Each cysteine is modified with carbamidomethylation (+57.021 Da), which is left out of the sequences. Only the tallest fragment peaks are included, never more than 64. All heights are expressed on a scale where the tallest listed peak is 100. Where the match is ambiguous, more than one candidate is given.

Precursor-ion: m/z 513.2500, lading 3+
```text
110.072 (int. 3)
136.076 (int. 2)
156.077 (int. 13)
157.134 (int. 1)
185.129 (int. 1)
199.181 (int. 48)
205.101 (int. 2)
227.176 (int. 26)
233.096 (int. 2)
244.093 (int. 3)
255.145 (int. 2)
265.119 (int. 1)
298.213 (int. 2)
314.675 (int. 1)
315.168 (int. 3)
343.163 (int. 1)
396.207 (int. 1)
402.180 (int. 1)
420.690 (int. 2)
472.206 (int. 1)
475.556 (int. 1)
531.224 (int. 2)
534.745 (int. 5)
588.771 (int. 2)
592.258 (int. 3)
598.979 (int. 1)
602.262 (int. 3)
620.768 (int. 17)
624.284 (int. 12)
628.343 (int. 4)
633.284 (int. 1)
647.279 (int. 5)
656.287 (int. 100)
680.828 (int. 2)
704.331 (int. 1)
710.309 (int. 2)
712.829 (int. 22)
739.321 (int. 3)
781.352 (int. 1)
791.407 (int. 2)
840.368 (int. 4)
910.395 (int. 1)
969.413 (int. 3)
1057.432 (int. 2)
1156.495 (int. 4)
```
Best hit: ILAGDVETHAEM[+15.9949]VH
Match probability: 99%
Modifications: oxidation on M12
Calculated mass: 1536.7242 Da
Precursor mass error: +2.6 ppm
Intensity explained: 90%
Bonds covered: 13 of 13
Protein: Adenylyl cyclase-associated protein 2 (CAP2, P40123)
Position in protein: 66-79
Taxon: Homo sapiens
Order not shown by the fragments: none
Fragment matches: 156.077 y1, 255.145 y2, 402.180 y3, 531.224 y4, 602.262 y5, 739.321 y6, 840.368 y7, 420.690 y7^2, 969.413 y8, 534.745 y9^2, 592.258 y10^2, 620.768 y11^2, 656.287 y12^2, 712.829 y13^2, 475.556 y13^3, 227.176 b2, 298.213 b3, 588.771 y11-CH4SO^2, 624.284 y12-CH4SO^2, 647.279 y12-H2O^2, 680.828 y13-CH4SO^2, 199.181 a2, 157.134 int. LA-CO, 185.129 int. LA, 244.093 int. AGD, 343.163 int. AGDV, 110.072 imm(H)

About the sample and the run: The material is from Homo sapiens. Fragmented using HCD.